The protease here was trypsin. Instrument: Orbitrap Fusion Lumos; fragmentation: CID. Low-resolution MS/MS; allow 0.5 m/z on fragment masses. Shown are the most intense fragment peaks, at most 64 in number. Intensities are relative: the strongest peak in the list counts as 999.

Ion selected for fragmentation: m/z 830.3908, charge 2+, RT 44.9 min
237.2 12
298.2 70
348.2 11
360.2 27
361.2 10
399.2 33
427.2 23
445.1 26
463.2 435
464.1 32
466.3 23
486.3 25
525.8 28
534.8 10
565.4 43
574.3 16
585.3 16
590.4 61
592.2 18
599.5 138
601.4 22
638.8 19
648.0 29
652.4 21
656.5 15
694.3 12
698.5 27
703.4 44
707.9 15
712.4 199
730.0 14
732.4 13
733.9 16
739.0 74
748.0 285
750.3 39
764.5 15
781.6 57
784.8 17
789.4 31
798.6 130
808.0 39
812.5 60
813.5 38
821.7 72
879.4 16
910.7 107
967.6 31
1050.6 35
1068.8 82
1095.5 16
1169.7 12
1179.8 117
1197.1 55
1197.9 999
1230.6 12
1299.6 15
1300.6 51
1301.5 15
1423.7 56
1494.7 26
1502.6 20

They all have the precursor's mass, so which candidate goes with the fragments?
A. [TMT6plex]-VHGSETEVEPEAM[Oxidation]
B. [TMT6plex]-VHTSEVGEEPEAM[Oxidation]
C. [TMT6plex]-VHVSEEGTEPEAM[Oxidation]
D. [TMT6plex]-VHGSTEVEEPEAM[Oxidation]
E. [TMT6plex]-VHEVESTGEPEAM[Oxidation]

Best fit: C
Count the b and y ions that match: 15 for A, 13 for B, 21 for C, 14 for D and 16 for E.

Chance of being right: 99%
Marked peaks: [(237.2, "y2 +AM[Oxidation]"), (463.2, "y4 +PE"), (592.2, "y5 +E"), (750.3, "y7 +GT"), (466.3, "b2 +[TMT6plex]-VH"), (565.4, "b3 +V"), (652.4, "b4 +S"), (781.6, "b5 +E"), (910.7, "b6 +E"), (967.6, "b7 +G"), (1068.8, "b8 +T"), (1197.9, "b9 +E"), (599.5, "b9++"), (648.0, "b10++ +P"), (1423.7, "b11 +E"), (712.4, "b11++"), (1494.7, "b12 +A"), (748.0, "b12++"), (445.1, "y4-H2O"), (1050.6, "b8-H2O"), (1179.8, "b9-H2O"), (464.1, "y4 isotope")]